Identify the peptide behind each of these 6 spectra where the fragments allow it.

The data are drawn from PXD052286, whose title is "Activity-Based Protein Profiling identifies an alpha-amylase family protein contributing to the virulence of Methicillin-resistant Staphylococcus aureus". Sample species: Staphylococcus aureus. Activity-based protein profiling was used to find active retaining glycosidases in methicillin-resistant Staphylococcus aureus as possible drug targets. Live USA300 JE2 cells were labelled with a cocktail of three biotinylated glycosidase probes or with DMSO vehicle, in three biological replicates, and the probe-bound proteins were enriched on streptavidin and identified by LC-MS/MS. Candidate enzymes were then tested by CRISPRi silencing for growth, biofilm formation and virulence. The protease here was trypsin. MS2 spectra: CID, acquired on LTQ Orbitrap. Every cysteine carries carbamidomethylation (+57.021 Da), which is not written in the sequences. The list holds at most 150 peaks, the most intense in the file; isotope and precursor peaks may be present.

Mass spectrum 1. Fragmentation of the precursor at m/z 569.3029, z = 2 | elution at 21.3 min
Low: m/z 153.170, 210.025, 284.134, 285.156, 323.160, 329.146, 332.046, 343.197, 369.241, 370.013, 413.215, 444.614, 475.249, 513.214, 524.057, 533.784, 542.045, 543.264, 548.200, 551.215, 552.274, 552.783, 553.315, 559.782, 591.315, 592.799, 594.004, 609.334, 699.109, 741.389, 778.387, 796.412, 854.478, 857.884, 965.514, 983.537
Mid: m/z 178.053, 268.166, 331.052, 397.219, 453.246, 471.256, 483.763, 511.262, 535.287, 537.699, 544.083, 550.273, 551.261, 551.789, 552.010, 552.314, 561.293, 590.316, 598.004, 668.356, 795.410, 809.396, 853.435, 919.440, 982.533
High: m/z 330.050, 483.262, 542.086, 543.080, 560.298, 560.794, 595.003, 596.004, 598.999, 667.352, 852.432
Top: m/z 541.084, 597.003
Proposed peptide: ATIGQVGNLQH
Probability: 0.99
Alternative assignments: -
Peak identities:
- 268.166: b3-H2O
- 284.134: y2
- 285.156: int. GQV
- 343.197: b4
- 397.219: y3
- 413.215: int. GNLQ
- 453.246: b5-H2O
- 471.256: b5
- 483.262: y9(2+)
- 483.763: y9(2+) iso1
- 511.262: y4
- 533.784: y10(2+)
- 551.261: y5-NH3
- 552.314: b6-H2O
- 553.315: b6-H2O iso1
- 560.298: precursor-H2O(2+)
- 560.794: precursor-NH3(2+)
- 561.293: precursor-NH3(2+) iso1
- 609.334: b7-H2O
- 667.352: y6
- 668.356: y6 iso1
- 741.389: b8
- 778.387: y7-NH3
- 795.410: y7
- 796.412: y7 iso1
- 852.432: y8
- 853.435: y8 iso1
- 854.478: b9
- 965.514: y9
- 982.533: b10
- 983.537: b10 iso1

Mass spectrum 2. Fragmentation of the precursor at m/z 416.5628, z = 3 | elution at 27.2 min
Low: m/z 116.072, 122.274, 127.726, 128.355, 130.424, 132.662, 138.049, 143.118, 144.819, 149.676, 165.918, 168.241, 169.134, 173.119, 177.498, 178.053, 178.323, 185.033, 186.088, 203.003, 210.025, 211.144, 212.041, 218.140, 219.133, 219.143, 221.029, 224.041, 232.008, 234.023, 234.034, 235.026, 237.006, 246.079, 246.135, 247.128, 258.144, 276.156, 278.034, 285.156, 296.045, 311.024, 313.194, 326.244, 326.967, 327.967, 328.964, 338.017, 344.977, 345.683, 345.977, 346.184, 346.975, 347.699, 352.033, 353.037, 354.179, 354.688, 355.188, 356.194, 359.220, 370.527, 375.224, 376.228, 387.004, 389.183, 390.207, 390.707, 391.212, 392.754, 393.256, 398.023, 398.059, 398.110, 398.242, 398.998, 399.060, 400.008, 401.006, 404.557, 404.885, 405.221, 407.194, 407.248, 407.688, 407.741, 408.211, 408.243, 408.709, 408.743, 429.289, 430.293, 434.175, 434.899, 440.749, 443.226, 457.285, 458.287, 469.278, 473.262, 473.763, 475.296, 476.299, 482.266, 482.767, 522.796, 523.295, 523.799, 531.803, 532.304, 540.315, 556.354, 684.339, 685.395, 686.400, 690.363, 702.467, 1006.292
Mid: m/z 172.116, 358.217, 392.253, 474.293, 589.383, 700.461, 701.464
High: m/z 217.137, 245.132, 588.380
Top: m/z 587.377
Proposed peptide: GQVLAAPGSITPH
Probability: 0.40
Alternative assignments: -
Peak identities:
- 186.088: b2
- 285.156: b3
- 345.683: y7-H2O(2+)
- 346.184: y7-H2O(2+) iso1
- 354.179: y3
- 354.688: y7(2+)
- 355.188: y7(2+) iso1
- 390.207: y8(2+)
- 390.707: y8(2+) iso1
- 391.212: y8(2+) iso2
- 398.242: b4
- 469.278: b5
- 473.262: y10-H2O(2+)
- 473.763: y10-H2O(2+) iso1
- 482.266: y10(2+)
- 482.767: y10(2+) iso1
- 522.796: y11-H2O(2+)
- 523.295: y11-H2O(2+) iso1
- 523.799: y11-H2O(2+) iso2
- 531.803: y11(2+)
- 532.304: y11(2+) iso1
- 540.315: b6
- 690.363: y7-H2O

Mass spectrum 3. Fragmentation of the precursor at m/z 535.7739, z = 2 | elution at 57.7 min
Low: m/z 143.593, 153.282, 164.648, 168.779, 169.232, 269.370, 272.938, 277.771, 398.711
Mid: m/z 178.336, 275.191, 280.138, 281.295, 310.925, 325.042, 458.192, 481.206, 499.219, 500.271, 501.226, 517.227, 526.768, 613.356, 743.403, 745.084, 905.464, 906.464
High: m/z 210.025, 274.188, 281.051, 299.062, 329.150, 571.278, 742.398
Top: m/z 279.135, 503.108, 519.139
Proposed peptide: EGLTVLEYF
Probability: 0.95
Alternative assignments: -
Peak identities:
- 329.150: y2
- 458.192: y3
- 500.271: b5
- 526.768: precursor-H2O(2+)
- 571.278: y4
- 613.356: b6
- 742.398: b7
- 743.403: b7 iso1
- 905.464: b8
- 906.464: b8 iso1

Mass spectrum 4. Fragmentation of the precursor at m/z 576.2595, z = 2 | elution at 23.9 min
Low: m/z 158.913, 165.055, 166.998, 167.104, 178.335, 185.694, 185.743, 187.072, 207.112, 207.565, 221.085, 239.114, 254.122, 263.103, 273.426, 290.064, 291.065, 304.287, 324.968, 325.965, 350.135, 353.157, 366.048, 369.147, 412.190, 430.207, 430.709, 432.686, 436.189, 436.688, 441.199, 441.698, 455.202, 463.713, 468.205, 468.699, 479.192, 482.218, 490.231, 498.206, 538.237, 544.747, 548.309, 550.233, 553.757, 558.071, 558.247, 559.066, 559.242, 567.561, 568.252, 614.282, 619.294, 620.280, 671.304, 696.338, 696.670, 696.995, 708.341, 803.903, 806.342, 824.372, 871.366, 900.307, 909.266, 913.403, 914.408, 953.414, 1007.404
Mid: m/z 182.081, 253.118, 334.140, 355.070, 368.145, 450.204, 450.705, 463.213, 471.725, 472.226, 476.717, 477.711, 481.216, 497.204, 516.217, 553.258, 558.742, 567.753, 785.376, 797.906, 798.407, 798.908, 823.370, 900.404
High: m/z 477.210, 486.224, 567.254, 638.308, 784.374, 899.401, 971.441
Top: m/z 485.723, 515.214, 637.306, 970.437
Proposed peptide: THNQGVFDAY
Probability: 0.99
Alternative assignments: -
Peak identities:
- 182.081: y1
- 187.072: int. DA
- 239.114: b2
- 253.118: y2
- 254.122: y2 iso1
- 263.103: int. FD
- 334.140: int. FDA
- 350.135: y3-H2O
- 353.157: b3
- 368.145: y3
- 369.147: y3 iso1
- 441.199: b8-H2O(2+)
- 441.698: b8-H2O(2+) iso1
- 450.204: b8(2+)
- 450.705: b8(2+) iso1
- 476.717: b9-H2O(2+)
- 477.210: b9-NH3(2+)
- 477.711: b9-NH3(2+) iso1
- 481.216: b4
- 482.218: b4 iso1
- 485.723: b9(2+)
- 486.224: b9(2+) iso1
- 497.204: y4-H2O
- 498.206: y4-H2O iso1
- 515.214: y4
- 516.217: y4 iso1
- 538.237: b5
- 567.254: precursor-H2O(2+)
- 567.753: precursor-H2O(2+) iso1
- 568.252: precursor-H2O(2+) iso2
- 614.282: y5
- 619.294: b6-H2O
- 620.280: b6-NH3
- 637.306: b6
- 638.308: b6 iso1
- 671.304: y6
- 784.374: b7
- 785.376: b7 iso1
- 899.401: b8
- 900.404: b8 iso1
- 913.403: y8
- 914.408: y8 iso1
- 953.414: b9-NH3
- 970.437: b9
- 971.441: b9 iso1

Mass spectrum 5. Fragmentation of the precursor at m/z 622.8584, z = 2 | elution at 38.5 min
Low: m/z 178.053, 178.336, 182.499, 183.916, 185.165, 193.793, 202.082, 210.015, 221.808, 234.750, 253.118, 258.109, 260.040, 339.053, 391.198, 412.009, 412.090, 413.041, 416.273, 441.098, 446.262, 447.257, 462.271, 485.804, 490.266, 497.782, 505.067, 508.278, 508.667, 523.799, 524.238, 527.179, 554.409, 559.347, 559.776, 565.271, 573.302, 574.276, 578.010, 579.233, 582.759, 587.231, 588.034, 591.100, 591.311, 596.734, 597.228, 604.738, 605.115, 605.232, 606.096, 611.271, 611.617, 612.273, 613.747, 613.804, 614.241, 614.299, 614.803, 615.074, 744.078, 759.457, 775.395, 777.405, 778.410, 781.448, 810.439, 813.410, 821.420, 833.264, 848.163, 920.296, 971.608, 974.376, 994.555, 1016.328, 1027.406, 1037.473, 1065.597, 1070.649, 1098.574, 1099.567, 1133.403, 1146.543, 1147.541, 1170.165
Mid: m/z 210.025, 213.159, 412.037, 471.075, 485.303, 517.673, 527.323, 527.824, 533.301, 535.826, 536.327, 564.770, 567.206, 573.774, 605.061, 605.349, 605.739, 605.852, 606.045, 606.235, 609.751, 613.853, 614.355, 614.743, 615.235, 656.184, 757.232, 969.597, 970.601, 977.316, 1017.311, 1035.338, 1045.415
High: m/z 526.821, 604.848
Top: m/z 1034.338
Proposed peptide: SSTPLSLLEVAK
Probability: 0.55
Alternative assignments: -
Peak identities:
- 258.109: b3-H2O
- 446.262: y4
- 485.303: y9(2+)
- 485.804: y9(2+) iso1
- 526.821: y10-H2O(2+)
- 527.323: y10-H2O(2+) iso1
- 527.824: y10-H2O(2+) iso2
- 535.826: y10(2+)
- 536.327: y10(2+) iso1
- 559.347: y5
- 613.853: precursor-H2O(2+)
- 614.355: precursor-H2O(2+) iso1
- 759.457: y7
- 781.448: b8-H2O
- 969.597: y9
- 970.601: y9 iso1
- 971.608: y9 iso2
- 1070.649: y10

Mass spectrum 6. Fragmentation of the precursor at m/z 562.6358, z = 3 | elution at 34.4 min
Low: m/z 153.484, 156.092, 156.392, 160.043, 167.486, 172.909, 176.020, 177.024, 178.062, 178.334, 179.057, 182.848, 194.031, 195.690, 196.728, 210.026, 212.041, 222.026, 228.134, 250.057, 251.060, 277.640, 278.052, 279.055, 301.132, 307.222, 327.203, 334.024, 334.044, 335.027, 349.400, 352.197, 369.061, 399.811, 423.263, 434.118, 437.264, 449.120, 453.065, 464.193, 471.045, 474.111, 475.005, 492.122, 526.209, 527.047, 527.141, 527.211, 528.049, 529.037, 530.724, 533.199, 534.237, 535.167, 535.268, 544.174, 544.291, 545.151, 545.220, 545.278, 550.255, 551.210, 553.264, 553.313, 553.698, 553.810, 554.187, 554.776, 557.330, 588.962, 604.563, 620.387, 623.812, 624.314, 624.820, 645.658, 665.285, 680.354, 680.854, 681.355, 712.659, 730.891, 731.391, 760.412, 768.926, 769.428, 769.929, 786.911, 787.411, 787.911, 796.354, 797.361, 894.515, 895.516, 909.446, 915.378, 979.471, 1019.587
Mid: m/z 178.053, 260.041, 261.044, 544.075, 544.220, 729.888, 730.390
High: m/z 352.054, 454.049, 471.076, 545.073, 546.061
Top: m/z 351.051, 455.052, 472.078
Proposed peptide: LNVLTHVLEKPYEM
Probability: 0.90
Alternative assignments: -
Peak identities:
- 228.134: b2
- 327.203: b3
- 423.263: b4-NH3
- 437.264: b8-NH3(2+)
- 623.812: y10(2+)
- 624.314: y10(2+) iso1
- 624.820: y10(2+) iso2
- 680.354: y11(2+)
- 680.854: y11(2+) iso1
- 681.355: y11(2+) iso2
- 729.888: y12(2+)
- 730.390: y12(2+) iso1
- 730.891: y12(2+) iso2
- 731.391: y12(2+) iso3
- 760.412: b13-NH3(2+)
- 768.926: b13(2+)
- 769.428: b13(2+) iso1
- 769.929: b13(2+) iso2
- 786.911: y13(2+)
- 787.411: y13(2+) iso1
- 787.911: y13(2+) iso2
- 796.354: y6
- 797.361: y6 iso1
- 909.446: y7
- 1019.587: b9